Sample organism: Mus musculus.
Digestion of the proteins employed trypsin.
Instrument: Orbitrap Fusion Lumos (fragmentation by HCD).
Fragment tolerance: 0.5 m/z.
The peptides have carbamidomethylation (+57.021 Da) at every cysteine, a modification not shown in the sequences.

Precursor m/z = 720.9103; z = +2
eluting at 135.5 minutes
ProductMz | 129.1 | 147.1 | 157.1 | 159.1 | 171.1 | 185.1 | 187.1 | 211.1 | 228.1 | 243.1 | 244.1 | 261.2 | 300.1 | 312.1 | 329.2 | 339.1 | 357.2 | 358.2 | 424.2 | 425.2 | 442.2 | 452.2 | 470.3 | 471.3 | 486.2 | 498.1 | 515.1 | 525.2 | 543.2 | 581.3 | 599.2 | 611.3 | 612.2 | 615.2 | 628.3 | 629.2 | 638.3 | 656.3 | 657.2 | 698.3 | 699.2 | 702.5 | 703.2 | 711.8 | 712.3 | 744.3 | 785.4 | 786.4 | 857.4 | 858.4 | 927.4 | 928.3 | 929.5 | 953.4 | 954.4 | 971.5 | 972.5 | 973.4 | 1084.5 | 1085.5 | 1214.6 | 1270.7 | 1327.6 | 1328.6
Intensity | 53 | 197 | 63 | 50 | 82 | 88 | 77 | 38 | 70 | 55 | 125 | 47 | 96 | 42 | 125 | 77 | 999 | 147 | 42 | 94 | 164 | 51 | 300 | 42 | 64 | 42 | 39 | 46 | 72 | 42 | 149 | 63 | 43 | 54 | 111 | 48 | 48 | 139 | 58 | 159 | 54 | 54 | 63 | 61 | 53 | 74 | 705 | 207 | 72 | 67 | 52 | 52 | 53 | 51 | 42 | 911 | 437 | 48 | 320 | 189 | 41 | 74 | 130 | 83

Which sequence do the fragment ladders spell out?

From precursor m/z 720.9103 and charge 2+, the neutral mass comes to 1439.806 Da.

y series read C-terminus first; origin at water plus a proton (19.018):
y1 147.1: +128.1 = K/Q
y3 357.2: +210.1 = a gap consistent with L/I + P
y4 470.3: +113.1 = L/I
y5 599.2: +128.9 = E
y6 698.3: +99.1 = V
y7 785.4: +87.1 = S
y ion 1270.7: +485.3 = residues left unassigned
y ion 1327.6: +56.9 = G
The gap from the last y ion to the whole peptide (MH+) is 113.2, which corresponds to L/I

b ions, from the N-terminus, starting at a proton (1.007):
b2 171.1: +170.1 = a gap consistent with A + V, or G + L/I
b3 228.1: +57.0 = G
b ion 656.3: +428.2 = residues left unassigned

These steps get as far as LGG(428.2 Da)SVEL(210.1 Da)(K/Q), leaving the gaps open. Leu and Ile weigh the same, so both are written L.

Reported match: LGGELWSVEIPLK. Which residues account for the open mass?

428.2 Da is ELW, whose residues add up to 428.206.
210.1 Da is PL, whose residues add up to 210.137.
Total: 1439.802 Da calculated, 1439.806 Da from the precursor.

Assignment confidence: 99%
Explained peaks: y1-H2O = 129.1 | y1 = 147.1 | Imm-W = 159.1 | b2 = 171.1 | b3-NH3 = 211.1 | b3 = 228.1 | y2-NH3 = 243.1 | a4 = 329.2 | b4-H2O = 339.1 | y3 = 357.2 | y3 13C = 358.2 | a5 = 442.2 | b5-H2O = 452.2 | y4 = 470.3 | y4 13C = 471.3 | y8²⁺ = 486.2 | y5-H2O = 581.3 | y5 = 599.2 | a6 = 628.3 | b6-H2O = 638.3 | b6 = 656.3 | b6 13C = 657.2 | y6 = 698.3 | y6 13C = 699.2 | y7 = 785.4 | y7 13C = 786.4 | y8 or b9 = 971.5 | y9 or b10 = 1084.5 | y11 = 1270.7 | y12 = 1327.6 | y12 13C = 1328.6